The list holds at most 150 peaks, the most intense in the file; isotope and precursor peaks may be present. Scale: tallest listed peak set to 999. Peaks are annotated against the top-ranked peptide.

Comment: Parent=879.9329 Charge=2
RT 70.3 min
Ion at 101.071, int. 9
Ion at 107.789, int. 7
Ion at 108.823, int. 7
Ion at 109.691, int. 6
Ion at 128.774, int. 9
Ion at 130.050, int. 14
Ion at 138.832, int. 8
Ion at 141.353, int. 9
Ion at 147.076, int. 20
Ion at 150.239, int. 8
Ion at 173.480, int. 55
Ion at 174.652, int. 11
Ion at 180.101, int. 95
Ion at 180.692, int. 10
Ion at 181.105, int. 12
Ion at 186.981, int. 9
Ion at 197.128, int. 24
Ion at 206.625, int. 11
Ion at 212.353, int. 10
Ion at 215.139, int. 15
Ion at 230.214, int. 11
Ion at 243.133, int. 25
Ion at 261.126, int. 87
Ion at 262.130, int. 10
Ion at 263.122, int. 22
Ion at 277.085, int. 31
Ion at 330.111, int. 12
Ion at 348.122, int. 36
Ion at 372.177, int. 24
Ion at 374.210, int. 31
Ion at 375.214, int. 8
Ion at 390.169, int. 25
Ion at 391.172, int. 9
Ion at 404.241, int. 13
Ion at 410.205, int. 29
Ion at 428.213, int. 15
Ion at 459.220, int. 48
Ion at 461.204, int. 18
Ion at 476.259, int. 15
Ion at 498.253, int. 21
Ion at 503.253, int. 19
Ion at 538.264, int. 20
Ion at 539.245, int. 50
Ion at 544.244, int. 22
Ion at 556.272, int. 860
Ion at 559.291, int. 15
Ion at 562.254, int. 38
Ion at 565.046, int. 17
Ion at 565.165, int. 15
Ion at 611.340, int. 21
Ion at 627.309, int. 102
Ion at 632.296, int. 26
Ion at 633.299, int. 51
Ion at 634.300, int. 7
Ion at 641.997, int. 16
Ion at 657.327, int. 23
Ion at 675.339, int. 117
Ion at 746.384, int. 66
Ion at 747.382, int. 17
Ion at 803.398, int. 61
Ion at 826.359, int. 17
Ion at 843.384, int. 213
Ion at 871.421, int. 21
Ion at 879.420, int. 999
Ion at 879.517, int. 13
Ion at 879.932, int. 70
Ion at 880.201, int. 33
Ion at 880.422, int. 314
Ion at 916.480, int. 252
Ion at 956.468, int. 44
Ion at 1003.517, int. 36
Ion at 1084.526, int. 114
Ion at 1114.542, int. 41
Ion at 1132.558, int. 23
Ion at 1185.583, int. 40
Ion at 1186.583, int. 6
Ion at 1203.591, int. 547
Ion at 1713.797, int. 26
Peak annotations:
101.07,Q immonium
130.05,y1-NH3
147.08,y1
197.13,b2-H2O
215.14,b2
261.13,int LM[Oxidation]
262.13,int LM[Oxidation] isotope
277.09,int M[Oxidation]E
330.11,int M[Oxidation]EA-H2O
348.12,int M[Oxidation]EA
390.17,int LM[Oxidation]E
391.17,int LM[Oxidation]E isotope
410.21,int PPTN
459.22,y4
461.20,int LM[Oxidation]EA
498.25,b5-CH4SO
538.26,y5-H2O
539.25,y5-NH3
544.24,b5-H2O
556.27,y5
562.25,b5
611.34,b6-CH4SO
627.31,y6
657.33,b6-H2O
675.34,b6
803.40,b7
826.36,y8-NH3
843.38,y8
871.42,prec-NH3++
879.93,prec++
916.48,b8
956.47,y9
1003.52,b9
1084.53,y10
1114.54,b10-H2O
1132.56,b10
1185.58,b11-H2O
1186.58,b11-H2O isotope
1203.59,b11
Proposed sequence: TLM[Oxidation]EAIQISEAPPTNQ
ID confidence: almost certain
Also possible: none found
Modifications: oxidation on M3; Formula: C74H123N19O28S; Monoisotopic mass: 1757.8506 Da; Matched intensity: 60%; Protein match: Melanoma-associated antigen D1 (MAGED1, Q9Y5V3); Organism: Homo sapiens

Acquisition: This sample is of Homo sapiens origin. The sample: run type: fraction series; strain: SK-N-MC expressing HLA-A*02:01; material: cells; health: Ewing sarcoma; treatment: untreated; extract: HLA class I peptides (bb7.2 immunoprecipitation); fraction: 3. Enzyme field: none; sample not digested. The data come from Orbitrap Fusion.